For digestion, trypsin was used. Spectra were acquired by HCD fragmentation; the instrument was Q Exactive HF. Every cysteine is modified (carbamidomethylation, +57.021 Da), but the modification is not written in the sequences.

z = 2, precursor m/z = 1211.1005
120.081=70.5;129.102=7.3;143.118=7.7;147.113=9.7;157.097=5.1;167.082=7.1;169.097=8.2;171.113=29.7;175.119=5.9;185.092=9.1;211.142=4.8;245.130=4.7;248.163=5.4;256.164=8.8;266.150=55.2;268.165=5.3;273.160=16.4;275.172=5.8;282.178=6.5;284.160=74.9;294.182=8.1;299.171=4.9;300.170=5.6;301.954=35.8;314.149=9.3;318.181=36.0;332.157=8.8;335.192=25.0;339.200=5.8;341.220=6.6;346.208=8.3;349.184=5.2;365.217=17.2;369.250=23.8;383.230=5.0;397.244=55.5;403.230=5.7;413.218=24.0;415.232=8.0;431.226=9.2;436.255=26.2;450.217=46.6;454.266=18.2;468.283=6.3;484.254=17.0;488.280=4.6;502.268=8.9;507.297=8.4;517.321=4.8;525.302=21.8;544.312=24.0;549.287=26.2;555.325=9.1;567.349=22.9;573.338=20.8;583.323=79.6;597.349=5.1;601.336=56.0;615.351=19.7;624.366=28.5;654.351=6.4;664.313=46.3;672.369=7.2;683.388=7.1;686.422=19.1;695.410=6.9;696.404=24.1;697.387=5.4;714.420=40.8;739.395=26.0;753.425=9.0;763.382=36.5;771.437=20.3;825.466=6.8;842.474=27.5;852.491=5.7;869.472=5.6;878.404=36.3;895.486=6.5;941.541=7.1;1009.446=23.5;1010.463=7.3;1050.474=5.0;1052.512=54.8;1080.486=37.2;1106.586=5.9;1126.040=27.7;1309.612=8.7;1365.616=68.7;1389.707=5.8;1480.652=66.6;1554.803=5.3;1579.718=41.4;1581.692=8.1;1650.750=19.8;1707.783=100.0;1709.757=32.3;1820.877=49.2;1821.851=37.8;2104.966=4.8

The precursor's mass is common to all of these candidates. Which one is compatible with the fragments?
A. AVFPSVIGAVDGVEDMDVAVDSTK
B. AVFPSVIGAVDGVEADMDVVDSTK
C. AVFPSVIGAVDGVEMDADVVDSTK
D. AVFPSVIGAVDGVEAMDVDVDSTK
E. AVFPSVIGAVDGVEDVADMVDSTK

Pick D, AVFPSVIGAVDGVEAMDVDVDSTK.

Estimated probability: 0.99
Fragment matches:
  147.113 y1
  248.163 y2
  335.192 y3
  450.217 y4
  549.287 y5
  664.313 y6
  763.382 y7
  878.404 y8
  1009.446 y9
  1080.486 y10
  1365.616 y13
  1480.652 y14
  1579.718 y15
  1650.750 y16
  1707.783 y17
  1820.877 y18
  1052.512 y21^2+
  1126.040 y22^2+
  171.113 b2
  318.181 b3
  415.232 b4
  502.268 b5
  601.336 b6
  714.420 b7
  771.437 b8
  842.474 b9
  941.541 b10
  129.102 y1-H2O
  300.170 b3-H2O
  484.254 b5-H2O
  583.323 b6-H2O
  696.404 b7-H2O
  753.425 b8-H2O
  143.118 a2
  573.338 a6
  686.422 a7
  157.097 internal GV
  167.082 internal PS-H2O
  185.092 internal PS
  245.130 internal FP
  266.150 internal PSV-H2O
  284.160 internal PSV
  314.149 internal FPS-H2O
  332.157 internal FPS
  341.220 internal VIGA
  397.244 internal PSVI
  431.226 internal VFPS
  454.266 internal PSVIG
  525.302 internal PSVIGA
  120.081 F immonium